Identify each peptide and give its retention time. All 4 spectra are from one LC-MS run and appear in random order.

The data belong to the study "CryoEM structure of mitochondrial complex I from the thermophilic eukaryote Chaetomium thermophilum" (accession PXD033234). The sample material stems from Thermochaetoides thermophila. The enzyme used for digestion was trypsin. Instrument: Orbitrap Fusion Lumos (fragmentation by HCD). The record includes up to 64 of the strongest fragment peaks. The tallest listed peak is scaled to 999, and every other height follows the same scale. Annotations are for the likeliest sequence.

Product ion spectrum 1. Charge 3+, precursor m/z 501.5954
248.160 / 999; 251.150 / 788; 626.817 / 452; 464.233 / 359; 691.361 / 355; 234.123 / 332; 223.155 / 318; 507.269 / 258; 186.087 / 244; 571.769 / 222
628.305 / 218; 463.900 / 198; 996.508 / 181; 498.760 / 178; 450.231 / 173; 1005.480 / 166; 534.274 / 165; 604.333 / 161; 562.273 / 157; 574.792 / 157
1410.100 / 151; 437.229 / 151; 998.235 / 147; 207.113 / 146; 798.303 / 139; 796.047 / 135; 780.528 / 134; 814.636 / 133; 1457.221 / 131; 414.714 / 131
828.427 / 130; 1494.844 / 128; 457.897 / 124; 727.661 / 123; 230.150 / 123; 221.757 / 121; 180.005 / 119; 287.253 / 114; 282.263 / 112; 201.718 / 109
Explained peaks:
248.160: y2 +TK
604.333: y5 +LQD
691.361: y6 +S
828.427: y7 +H
414.714: y7^2
996.508: y9 +PA
498.760: y9^2
534.274: y10^2 +A
626.817: y12^2 +AN
463.900: y13^3 +H
251.150: b2 +LH
507.269: b5 +ANA
450.231: b9^2
628.305: b12^2 +LQD
230.150: y2-H2O
223.155: a2
186.087: internal-AN
Sequence: LHANAPAHSLQDTK - 99%
RT (min): 22.4

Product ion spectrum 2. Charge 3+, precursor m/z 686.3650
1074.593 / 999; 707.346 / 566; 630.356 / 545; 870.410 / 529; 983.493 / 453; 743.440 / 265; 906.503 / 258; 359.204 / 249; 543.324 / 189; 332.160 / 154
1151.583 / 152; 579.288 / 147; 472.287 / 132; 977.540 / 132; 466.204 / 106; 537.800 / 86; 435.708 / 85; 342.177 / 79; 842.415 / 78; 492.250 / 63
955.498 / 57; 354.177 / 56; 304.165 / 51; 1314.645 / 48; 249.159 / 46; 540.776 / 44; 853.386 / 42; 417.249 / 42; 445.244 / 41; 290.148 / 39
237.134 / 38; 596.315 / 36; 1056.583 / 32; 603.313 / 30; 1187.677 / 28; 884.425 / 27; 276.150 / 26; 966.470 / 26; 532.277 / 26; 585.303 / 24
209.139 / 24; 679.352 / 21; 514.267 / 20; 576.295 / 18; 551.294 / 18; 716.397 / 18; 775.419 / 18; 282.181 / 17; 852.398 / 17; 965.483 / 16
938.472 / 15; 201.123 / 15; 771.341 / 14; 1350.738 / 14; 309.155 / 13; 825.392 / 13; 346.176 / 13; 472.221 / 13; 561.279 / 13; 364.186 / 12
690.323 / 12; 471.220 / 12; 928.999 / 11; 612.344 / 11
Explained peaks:
359.204: y3 +PSR
472.287: y4 +I
543.324: y5 +A
630.356: y6 +S
743.440: y7 +L
906.503: y8 +Y
977.540: y9 +A
1074.593: y10 +P
537.800: y10^2
1187.677: y11 +L
1350.738: y12 +Y
237.134: b2 +HV
466.204: b4 +ND
579.288: b5 +L
290.148: b5^2
707.346: b6 +Q
354.177: b6^2
870.410: b7 +Y
435.708: b7^2
983.493: b8 +L
492.250: b8^2
540.776: b9^2 +P
1151.583: b10 +A
576.295: b10^2
1314.645: b11 +Y
342.177: y3-NH3
612.344: y6-H2O
445.244: y8-NH3^2
1056.583: y10-H2O
561.279: b5-H2O
690.323: b6-NH3
852.398: b7-H2O
853.386: b7-NH3
965.483: b8-H2O
966.470: b8-NH3
209.139: a2
551.294: a5
679.352: a6
842.415: a7
955.498: a8
201.123: internal-LS
282.181: internal-LPA
332.160: internal-PAY
346.176: internal-YLS-H2O
364.186: internal-YLS
471.220: internal-NDLQ
532.277: internal-PAYLS
603.313: internal-PAYLSA
Sequence: HVNDLQYLPAYLSAIPSR - 99%
RT (min): 45.3

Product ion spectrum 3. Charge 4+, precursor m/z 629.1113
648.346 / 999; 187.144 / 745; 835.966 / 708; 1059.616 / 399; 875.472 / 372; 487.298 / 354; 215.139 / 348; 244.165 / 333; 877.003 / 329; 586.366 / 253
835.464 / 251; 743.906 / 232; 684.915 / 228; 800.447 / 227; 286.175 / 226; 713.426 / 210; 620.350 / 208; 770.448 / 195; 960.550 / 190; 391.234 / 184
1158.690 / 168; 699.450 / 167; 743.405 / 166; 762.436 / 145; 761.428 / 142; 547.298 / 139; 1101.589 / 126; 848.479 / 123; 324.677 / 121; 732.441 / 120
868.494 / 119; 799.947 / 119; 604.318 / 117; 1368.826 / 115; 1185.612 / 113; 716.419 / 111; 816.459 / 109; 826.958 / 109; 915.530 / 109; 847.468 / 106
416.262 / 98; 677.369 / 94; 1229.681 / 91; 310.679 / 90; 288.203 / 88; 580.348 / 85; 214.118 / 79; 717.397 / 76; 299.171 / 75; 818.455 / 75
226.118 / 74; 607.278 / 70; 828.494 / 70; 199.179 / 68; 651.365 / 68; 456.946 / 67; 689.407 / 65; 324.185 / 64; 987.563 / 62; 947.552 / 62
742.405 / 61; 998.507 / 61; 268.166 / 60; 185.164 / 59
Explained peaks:
244.165: y2 +PK
391.234: y3 +F
732.441: y6 +NVK
847.468: y7 +D
960.550: y8 +L
1059.616: y9 +V
1158.690: y10 +V
1368.826: y12 +PL
684.915: y12^2
456.946: y12^3
713.426: y13^2 +G
770.448: y14^2 +N
877.003: y17^2 +GGV
547.298: b4
648.346: b5 +T
324.677: b5^2
761.428: b6 +I
818.455: b7 +G
875.472: b8 +G
868.494: y17-NH3^2
800.447: b7-H2O
620.350: a5
214.118: internal-VN
268.166: internal-GPL
Sequence: IRYNTIGGVNGPLVVLDNVKFPK - 99%
Probably mixed in: TLAINAAKDASELVAQLR (3+, m/z 628.69): b2 215.139, b3 286.175, y2 288.203, y3 416.262, y4 487.298, y5 586.366, y6 699.450, y7 828.494, y8 915.530, y10 1101.589, b12 1185.612, y11 1229.681
RT (min): 45.4

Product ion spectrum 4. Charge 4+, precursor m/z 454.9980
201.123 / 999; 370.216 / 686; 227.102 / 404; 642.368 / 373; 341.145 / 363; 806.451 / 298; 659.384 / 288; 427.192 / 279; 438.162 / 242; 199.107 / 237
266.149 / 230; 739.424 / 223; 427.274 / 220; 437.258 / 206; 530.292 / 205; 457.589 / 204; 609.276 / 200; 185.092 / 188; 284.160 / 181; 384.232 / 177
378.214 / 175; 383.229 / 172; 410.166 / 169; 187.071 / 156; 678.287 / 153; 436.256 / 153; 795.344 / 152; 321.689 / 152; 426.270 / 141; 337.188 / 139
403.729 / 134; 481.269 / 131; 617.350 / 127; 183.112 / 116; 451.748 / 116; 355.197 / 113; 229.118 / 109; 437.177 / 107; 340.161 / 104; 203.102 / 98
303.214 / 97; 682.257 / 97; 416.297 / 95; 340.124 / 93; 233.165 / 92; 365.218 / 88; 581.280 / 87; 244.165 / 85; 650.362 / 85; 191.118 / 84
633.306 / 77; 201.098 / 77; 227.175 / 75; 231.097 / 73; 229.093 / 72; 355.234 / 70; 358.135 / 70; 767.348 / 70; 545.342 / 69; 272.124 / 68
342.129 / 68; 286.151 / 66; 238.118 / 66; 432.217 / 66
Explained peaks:
303.214: y2 +KR
416.297: y3 +L
545.342: y4 +E
659.384: y5 +N
806.451: y6 +F
403.729: y6^2
617.350: y10^2
457.589: y11^3 +H
481.269: y12^3 +A
530.292: y13^3 +F
229.118: b2 +DL
201.123: a2
Sequence: DLFAHKDAIFNELKR - 99%
Probably mixed in: AVPPAWLR (2+, m/z 455.27): b4 365.218, b5 436.256, y5 642.368, y6 739.424
RT (min): 37.3